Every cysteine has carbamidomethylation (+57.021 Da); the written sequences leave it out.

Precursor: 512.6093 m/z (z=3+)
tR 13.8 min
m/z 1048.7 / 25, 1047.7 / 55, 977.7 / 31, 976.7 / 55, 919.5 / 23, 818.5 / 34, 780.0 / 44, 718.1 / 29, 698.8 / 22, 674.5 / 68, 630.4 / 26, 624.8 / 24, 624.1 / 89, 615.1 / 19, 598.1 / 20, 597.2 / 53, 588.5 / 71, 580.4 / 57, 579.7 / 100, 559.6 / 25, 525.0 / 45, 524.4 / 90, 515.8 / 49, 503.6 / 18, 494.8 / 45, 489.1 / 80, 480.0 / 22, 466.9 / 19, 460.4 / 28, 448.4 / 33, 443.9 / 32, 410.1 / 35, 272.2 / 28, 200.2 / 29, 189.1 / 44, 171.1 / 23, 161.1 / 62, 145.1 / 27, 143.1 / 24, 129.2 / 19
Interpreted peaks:
- 559.6: y4
- 630.4: y5 +A
- 818.5: y7 +ST
- 410.1: y7(2+)
- 919.5: y8 +T
- 460.4: y8(2+)
- 976.7: y9 +G
- 489.1: y9(2+)
- 1047.7: y10 +A
- 524.4: y10(2+)
- 588.5: y11(2+) +Q
- 624.1: y12(2+) +A
- 674.5: y13(2+) +T
- 718.1: y14(2+) +S
- 189.1: b2 +TS
- 129.2: y1-H2O
- 615.1: y12-H2O(2+)
- 171.1: b2-H2O
- 272.2: b3-H2O
- 161.1: a2
- 977.7: y9 M+1
- 1048.7: y10 M+1
Ranking:
1) TSTAQAGTSTAQKRK, 0.99
PTMs: none
Calculated mass: 1534.8063 Da
Share of listed intensity explained: 59%
Precursor neutral mass: 1534.806 Da
Order not shown by the fragments: S9-T10, Q12-K15

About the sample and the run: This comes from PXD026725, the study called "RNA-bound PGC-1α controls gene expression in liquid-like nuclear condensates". The biological material was derived from Mus musculus. Proteins were cut into peptides with trypsin. MS2 resolution: low (0.5 m/z tolerance).